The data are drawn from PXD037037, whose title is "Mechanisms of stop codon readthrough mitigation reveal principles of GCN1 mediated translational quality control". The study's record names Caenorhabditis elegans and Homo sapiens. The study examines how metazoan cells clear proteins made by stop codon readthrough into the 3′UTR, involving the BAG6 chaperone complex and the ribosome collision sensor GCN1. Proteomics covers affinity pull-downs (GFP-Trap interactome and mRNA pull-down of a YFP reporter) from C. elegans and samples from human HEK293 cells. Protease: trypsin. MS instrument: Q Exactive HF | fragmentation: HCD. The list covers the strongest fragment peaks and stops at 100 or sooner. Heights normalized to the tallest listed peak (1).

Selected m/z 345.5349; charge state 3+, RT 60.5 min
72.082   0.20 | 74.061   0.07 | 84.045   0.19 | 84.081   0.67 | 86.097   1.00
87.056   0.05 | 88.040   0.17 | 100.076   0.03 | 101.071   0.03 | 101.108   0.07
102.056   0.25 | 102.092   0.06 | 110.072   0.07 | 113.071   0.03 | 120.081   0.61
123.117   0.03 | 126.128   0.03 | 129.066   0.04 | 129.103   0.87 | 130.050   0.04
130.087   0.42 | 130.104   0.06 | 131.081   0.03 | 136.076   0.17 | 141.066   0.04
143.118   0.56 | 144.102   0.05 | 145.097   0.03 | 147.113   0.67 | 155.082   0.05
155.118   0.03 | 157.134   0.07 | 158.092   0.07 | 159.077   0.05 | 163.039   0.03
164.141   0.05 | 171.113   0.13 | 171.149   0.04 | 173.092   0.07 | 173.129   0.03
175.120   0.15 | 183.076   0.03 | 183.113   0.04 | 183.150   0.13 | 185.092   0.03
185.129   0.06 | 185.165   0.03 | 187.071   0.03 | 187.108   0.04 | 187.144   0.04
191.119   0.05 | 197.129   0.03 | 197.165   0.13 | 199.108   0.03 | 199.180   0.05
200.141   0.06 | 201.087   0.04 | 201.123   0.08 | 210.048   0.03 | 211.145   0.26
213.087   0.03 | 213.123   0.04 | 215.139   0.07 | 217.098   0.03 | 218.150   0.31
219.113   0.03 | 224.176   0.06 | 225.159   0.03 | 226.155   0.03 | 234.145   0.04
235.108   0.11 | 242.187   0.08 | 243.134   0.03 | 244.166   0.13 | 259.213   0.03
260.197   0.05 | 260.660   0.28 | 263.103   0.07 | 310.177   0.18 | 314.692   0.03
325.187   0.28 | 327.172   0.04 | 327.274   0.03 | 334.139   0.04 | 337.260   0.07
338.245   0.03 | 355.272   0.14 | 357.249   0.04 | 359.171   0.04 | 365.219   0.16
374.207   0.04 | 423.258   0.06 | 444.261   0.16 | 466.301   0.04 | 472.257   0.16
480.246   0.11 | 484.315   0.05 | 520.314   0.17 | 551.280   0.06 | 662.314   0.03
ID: KLIEADFAK (0.99)
Mods: none | Molecular formula: C48H79N11O14 | Precursor mass error: +2.0 ppm | Intensity explained: 54% | Bond coverage: 7 of 8 | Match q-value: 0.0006 | Source protein: Large ribosomal subunit protein uL3 (rpl-3, P50880) | Location: 144-152 | Taxon: Caenorhabditis elegans | Precursor neutral mass: 1033.583 Da | Stretches of unproven order: K1-L2
Identified fragments: {"86.097": "imm(L/I)", "129.103": "y1-H2O", "147.113": "y1", "84.081": "imm(K-NH3)", "120.081": "imm(F)", "130.087": "y1-NH3", "218.150": "y2", "102.056": "imm(E)", "84.045": "imm(E-H2O)", "88.040": "imm(D)", "365.219": "y3", "355.272": "b3", "480.246": "y4", "242.187": "b2", "201.123": "y2-NH3", "101.108": "a1", "337.260": "b3-H2O", "74.061": "y1^2+", "551.280": "y5", "200.141": "y2-H2O", "224.176": "b2-H2O", "484.315": "b4", "183.113": "y3^2+", "466.301": "b4-H2O", "234.145": "b4-NH3^2+", "334.139": "internal-ADF", "225.159": "b2-NH3", "327.274": "a3", "338.245": "b3-NH3", "662.314": "y6-H2O"}